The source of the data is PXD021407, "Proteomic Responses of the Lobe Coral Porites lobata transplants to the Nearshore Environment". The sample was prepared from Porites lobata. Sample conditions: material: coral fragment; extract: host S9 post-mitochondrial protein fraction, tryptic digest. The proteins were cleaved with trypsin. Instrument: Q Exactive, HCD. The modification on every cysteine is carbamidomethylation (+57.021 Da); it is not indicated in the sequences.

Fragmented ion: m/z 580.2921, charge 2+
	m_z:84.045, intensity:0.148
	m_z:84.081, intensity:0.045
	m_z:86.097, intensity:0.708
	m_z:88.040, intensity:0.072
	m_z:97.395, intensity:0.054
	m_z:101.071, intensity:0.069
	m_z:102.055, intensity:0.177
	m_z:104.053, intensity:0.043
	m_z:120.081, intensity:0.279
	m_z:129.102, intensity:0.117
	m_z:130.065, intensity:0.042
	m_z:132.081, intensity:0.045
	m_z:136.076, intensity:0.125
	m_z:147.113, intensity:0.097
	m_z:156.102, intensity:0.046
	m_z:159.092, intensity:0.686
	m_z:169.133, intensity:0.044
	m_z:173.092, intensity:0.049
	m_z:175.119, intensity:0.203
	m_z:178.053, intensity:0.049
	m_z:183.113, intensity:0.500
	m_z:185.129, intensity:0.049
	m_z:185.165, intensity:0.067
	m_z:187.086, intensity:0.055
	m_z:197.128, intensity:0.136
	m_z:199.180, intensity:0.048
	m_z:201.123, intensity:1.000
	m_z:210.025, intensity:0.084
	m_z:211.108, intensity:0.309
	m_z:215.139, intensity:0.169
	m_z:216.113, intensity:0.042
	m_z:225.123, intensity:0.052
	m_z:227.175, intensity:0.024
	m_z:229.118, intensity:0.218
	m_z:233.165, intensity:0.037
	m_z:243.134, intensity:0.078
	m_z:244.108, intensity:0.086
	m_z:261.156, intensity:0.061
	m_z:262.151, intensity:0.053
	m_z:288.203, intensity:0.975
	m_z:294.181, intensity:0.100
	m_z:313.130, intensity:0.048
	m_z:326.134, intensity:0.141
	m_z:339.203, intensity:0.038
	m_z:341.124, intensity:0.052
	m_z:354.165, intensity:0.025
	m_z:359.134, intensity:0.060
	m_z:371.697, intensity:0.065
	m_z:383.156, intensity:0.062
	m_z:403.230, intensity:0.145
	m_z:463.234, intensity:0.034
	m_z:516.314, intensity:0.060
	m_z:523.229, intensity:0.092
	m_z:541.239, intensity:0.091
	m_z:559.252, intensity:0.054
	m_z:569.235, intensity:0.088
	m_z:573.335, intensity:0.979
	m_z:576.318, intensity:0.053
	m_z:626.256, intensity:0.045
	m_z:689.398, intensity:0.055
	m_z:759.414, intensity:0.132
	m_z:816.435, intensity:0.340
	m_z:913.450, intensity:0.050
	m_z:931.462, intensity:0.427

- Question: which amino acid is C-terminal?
  Arginine [R].

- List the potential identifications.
  EVDGWGLDLR
Conf.: high
Alternative assignments: -

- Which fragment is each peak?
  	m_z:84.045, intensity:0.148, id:Imm-E-H2O
	m_z:84.081, intensity:0.045, id:?
	m_z:86.097, intensity:0.708, id:Imm-L/I
	m_z:88.040, intensity:0.072, id:Imm-D
	m_z:97.395, intensity:0.054, id:?
	m_z:101.071, intensity:0.069, id:?
	m_z:102.055, intensity:0.177, id:a1
	m_z:104.053, intensity:0.043, id:?
	m_z:120.081, intensity:0.279, id:?
	m_z:129.102, intensity:0.117, id:?
	m_z:130.065, intensity:0.042, id:?
	m_z:132.081, intensity:0.045, id:?
	m_z:136.076, intensity:0.125, id:?
	m_z:147.113, intensity:0.097, id:?
	m_z:156.102, intensity:0.046, id:?
	m_z:159.092, intensity:0.686, id:Imm-W
	m_z:169.133, intensity:0.044, id:?
	m_z:173.092, intensity:0.049, id:?
	m_z:175.119, intensity:0.203, id:y1
	m_z:178.053, intensity:0.049, id:?
	m_z:183.113, intensity:0.500, id:?
	m_z:185.129, intensity:0.049, id:?
	m_z:185.165, intensity:0.067, id:?
	m_z:187.086, intensity:0.055, id:?
	m_z:197.128, intensity:0.136, id:?
	m_z:199.180, intensity:0.048, id:?
	m_z:201.123, intensity:1.000, id:a2
	m_z:210.025, intensity:0.084, id:?
	m_z:211.108, intensity:0.309, id:b2-H2O
	m_z:215.139, intensity:0.169, id:?
	m_z:216.113, intensity:0.042, id:int GW-CO
	m_z:225.123, intensity:0.052, id:?
	m_z:227.175, intensity:0.024, id:?
	m_z:229.118, intensity:0.218, id:b2
	m_z:233.165, intensity:0.037, id:?
	m_z:243.134, intensity:0.078, id:?
	m_z:244.108, intensity:0.086, id:int GW
	m_z:261.156, intensity:0.061, id:?
	m_z:262.151, intensity:0.053, id:?
	m_z:288.203, intensity:0.975, id:y2
	m_z:294.181, intensity:0.100, id:?
	m_z:313.130, intensity:0.048, id:?
	m_z:326.134, intensity:0.141, id:b3-H2O
	m_z:339.203, intensity:0.038, id:?
	m_z:341.124, intensity:0.052, id:?
	m_z:354.165, intensity:0.025, id:?
	m_z:359.134, intensity:0.060, id:int DGW
	m_z:371.697, intensity:0.065, id:y6-NH3++
	m_z:383.156, intensity:0.062, id:b4-H2O
	m_z:403.230, intensity:0.145, id:y3
	m_z:463.234, intensity:0.034, id:?
	m_z:516.314, intensity:0.060, id:y4
	m_z:523.229, intensity:0.092, id:?
	m_z:541.239, intensity:0.091, id:?
	m_z:559.252, intensity:0.054, id:?
	m_z:569.235, intensity:0.088, id:b5-H2O
	m_z:573.335, intensity:0.979, id:y5
	m_z:576.318, intensity:0.053, id:?
	m_z:626.256, intensity:0.045, id:b6-H2O
	m_z:689.398, intensity:0.055, id:?
	m_z:759.414, intensity:0.132, id:y6
	m_z:816.435, intensity:0.340, id:y7
	m_z:913.450, intensity:0.050, id:y8-H2O
	m_z:931.462, intensity:0.427, id:y8

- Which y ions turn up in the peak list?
  y1, y2, y3, y4, y5, y6, y7 and y8.

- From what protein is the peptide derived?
  Sulfatase N-terminal domain-containing protein (PLOB_00043417, A0ABN8PGX6), residues 128 to 137.

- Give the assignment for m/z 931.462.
  The signal at m/z 931.462 is annotated y8: the last 8 residues (DGWGLDLR), charge 1+.